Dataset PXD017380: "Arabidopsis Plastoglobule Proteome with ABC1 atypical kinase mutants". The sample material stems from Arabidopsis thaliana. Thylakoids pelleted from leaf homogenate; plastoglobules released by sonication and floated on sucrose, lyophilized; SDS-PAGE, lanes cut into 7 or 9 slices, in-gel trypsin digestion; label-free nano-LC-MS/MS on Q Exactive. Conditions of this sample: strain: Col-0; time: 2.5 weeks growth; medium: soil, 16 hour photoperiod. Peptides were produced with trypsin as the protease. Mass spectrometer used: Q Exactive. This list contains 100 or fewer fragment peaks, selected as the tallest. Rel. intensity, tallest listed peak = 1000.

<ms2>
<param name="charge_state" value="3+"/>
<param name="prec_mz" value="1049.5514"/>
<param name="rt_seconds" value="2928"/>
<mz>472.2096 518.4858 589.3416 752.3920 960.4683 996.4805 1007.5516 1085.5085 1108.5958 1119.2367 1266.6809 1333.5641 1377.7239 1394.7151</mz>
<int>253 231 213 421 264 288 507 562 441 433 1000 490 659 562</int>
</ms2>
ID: AEEAAEQATLAPLIGSSIQSATGVVYNITGGK
Certainty: 0.90
Modified residues: none | Elemental formula: C136H224N36O49 | Monoisotopic mass: 3145.6143 Da | Share of listed intensity explained: 78% | Bonds covered: 8 of 31 | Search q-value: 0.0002
What each peak is: 472.21 is b5, 589.34 is y6, 752.39 is y7, 996.48 is b10-H2O, 1007.55 is y10, 1085.51 is b11, 1108.60 is y11, 1266.68 is y13, 1377.72 is y14-NH3, 1394.72 is y14